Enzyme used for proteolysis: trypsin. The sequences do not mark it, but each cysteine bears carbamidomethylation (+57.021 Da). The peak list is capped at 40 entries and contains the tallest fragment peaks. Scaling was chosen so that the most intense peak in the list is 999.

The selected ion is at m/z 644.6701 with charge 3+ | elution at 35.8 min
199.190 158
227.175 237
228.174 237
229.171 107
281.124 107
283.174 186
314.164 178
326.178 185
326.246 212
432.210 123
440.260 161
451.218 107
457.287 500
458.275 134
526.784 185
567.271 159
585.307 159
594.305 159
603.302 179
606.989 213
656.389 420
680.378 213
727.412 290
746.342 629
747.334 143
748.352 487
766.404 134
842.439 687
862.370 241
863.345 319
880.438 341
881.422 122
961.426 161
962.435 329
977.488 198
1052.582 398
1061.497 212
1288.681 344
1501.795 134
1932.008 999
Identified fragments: {"457.287": "y4", "656.389": "y6 +AQ", "727.412": "y7 +A", "842.439": "y8 +D", "1052.582": "y10 +PL", "526.784": "y10^2+", "567.271": "b5", "680.378": "b6 +L", "880.438": "b8 +AE", "977.488": "b9 +P", "603.302": "b11^2+ +LD", "440.260": "y4-17", "432.210": "b8-17^2+", "594.305": "b11-18^2+", "1932.008": "prec", "283.174": "internal PGK"}
Peptide candidates:
  NPFAHLAEPLDAAQPGKR [90%]
Modified residues: none | Elemental formula: C86H134N26O25 | Monoisotopic mass: 1931.0013 Da | Mass error: -6.7 ppm | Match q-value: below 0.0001 | Observed mass: 1930.988 Da